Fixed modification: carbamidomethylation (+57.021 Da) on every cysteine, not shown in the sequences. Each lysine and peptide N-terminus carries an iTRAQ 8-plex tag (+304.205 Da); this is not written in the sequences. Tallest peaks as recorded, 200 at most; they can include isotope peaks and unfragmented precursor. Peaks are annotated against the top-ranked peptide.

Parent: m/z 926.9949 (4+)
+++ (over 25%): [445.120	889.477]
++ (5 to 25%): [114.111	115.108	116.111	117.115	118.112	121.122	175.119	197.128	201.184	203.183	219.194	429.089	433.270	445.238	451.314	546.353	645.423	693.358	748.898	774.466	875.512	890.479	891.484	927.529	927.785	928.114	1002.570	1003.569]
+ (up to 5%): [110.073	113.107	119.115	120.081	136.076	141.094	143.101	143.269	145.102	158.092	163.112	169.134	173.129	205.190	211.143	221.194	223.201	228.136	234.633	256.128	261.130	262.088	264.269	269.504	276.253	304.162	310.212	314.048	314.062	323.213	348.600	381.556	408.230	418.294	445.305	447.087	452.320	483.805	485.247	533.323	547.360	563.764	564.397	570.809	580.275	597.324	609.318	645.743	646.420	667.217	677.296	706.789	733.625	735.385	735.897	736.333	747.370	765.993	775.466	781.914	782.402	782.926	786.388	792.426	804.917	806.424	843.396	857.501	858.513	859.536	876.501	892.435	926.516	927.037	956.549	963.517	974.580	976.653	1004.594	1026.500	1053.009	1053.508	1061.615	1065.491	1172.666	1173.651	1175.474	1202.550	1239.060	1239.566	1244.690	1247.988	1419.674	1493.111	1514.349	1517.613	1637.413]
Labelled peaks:
* 175.119 = y1 +R
* 304.162 = y2 +E
* 580.275 = y4 +FE
* 693.358 = y5 +I
* 792.426 = y6 +V
* 889.477 = y7 +P
* 445.238 = y7²⁺
* 1002.570 = y8 +I
* 1172.666 = y10 +GI
* 433.270 = b1 +Q
* 546.353 = b2 +L
* 645.423 = b3 +V
* 774.466 = b4 +E
* 875.512 = b5 +T
* 974.580 = b6 +V
* 1061.615 = b7 +S
* 158.092 = y1-NH3
* 857.501 = b5-H2O
* 256.128 = internal-GPT
* 310.212 = internal-IPV
* 597.324 = internal-PTLDGI
* 113.107 = tag reporter
* 114.111 = tag reporter
* 115.108 = tag reporter
* 116.111 = tag reporter
* 117.115 = tag reporter
* 118.112 = tag reporter
* 119.115 = tag reporter
* 121.122 = tag reporter
* 547.360 = b2 13C
* 646.420 = b3 13C
* 775.466 = b4 13C
* 858.513 = b5-H2O 13C
* 876.501 = b5 13C
* 890.479 = y7 13C
* 891.484 = y7 13C2
* 1003.569 = y8 13C
* 1173.651 = y10 13C
Suggested sequence: QLVETVSCGGNLLM[Oxidation]NIGPTLDGIIPVIFEER, probability 0.99
Calculated mass: 3703.9472 Da; Matched intensity: 39%; Bonds covered: 15 of 30; Protein match: Plasma alpha-L-fucosidase (Fuca2, Q6AYS4); Neutral mass: 3703.950 Da; Stretches of unproven order: C8-D21, G22-I23, F28-E29

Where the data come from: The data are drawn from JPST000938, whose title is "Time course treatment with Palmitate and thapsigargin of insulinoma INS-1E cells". Species sampled: Rattus rattus. The sample: material: INS-1E insulinoma cells; strain: INS-1E. Protein cleavage by trypsin. The spectra come from LTQ Orbitrap Velos, and fragmentation was by HCD.